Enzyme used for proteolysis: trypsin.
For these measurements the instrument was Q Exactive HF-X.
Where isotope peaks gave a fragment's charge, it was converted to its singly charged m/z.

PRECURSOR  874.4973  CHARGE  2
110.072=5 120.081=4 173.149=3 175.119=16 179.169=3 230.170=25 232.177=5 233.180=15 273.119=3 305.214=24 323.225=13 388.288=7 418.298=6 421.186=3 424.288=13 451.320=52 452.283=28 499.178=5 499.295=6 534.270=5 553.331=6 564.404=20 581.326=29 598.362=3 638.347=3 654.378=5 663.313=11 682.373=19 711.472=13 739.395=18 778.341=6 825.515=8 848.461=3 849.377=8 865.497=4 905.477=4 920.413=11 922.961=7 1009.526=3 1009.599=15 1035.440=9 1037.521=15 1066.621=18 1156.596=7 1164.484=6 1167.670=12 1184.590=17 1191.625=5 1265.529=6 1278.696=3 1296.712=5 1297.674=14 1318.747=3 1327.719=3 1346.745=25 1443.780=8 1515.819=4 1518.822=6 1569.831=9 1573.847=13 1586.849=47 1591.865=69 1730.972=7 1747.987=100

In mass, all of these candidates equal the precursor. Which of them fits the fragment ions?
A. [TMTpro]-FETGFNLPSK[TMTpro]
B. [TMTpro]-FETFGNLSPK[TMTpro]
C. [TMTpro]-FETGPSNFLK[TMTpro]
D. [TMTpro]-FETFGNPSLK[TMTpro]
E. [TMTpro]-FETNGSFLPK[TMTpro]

C, i.e. [TMTpro]-FETGPSNFLK[TMTpro].

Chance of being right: 99%
Ions assigned:
m/z 120.081: immonium F
m/z 305.214: cleaved tag
m/z 424.288: a1+
m/z 451.320: y1+
m/z 452.283: b1+
m/z 553.331: a2+
m/z 564.404: y2+
m/z 581.326: b2+
m/z 654.378: a3+
m/z 682.373: b3+
m/z 711.472: y3+
m/z 739.395: b4+
m/z 825.515: y4+
m/z 865.497: parent-H2O++
m/z 905.477: b6-H2O+
m/z 1009.526: a7+
m/z 1009.599: y6+
m/z 1037.521: b7+
m/z 1066.621: y7+
m/z 1156.596: a8+
m/z 1167.670: y8+
m/z 1184.590: b8+
m/z 1278.696: y9-H2O+
m/z 1296.712: y9+
m/z 1297.674: b9+
m/z 1747.987: parent+